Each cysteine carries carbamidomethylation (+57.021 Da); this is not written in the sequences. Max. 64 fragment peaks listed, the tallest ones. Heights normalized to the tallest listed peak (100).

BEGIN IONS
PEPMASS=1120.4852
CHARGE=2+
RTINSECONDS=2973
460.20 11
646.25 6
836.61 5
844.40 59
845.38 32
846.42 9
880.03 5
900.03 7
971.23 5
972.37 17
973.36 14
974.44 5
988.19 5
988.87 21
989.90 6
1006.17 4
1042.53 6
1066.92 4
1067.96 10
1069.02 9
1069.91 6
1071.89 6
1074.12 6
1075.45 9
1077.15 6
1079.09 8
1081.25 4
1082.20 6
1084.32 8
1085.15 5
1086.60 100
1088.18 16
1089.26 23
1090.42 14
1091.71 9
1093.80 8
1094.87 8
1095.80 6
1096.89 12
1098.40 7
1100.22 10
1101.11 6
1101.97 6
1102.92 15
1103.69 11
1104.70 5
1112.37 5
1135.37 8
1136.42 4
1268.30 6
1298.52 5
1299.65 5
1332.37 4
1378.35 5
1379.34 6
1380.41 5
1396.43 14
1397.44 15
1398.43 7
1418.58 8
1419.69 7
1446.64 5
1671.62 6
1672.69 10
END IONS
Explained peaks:
y4: 460.20
y6: 646.25
y8: 844.40
y9: 972.37
y10: 1135.37
y11: 1298.52
y14: 1671.62
y15^2+: 880.03
y17^2+: 988.87
b10: 1268.30
b11: 1396.43
b11-18: 1378.35
b11-17: 1379.34
y8 isotope: 845.38
y10 isotope: 1136.42
y11 isotope: 1299.65
b11-17 isotope: 1380.41
b11 isotope: 1397.44
Best candidate: TYGCSPEM(+15.99)YYQPTSVGEVR
Posterior probability: 99%
Modified residues: oxidation on M8 | Theoretical neutral mass: 2238.9562 Da | Precursor error: -0.1 ppm | Intensity explained: 34% | Bonds covered: 9 of 18 | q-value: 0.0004 | Order not fixed by the main ion series: T1-Y2, G3-C4, P6-M8, P12-T13, S14-V15, G16-R19

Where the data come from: Conditions of this sample: material: liver. Proteolytic enzyme: trypsin. MS2 fragmentation method: CID. Fragment m/z values are accurate only to about 0.5.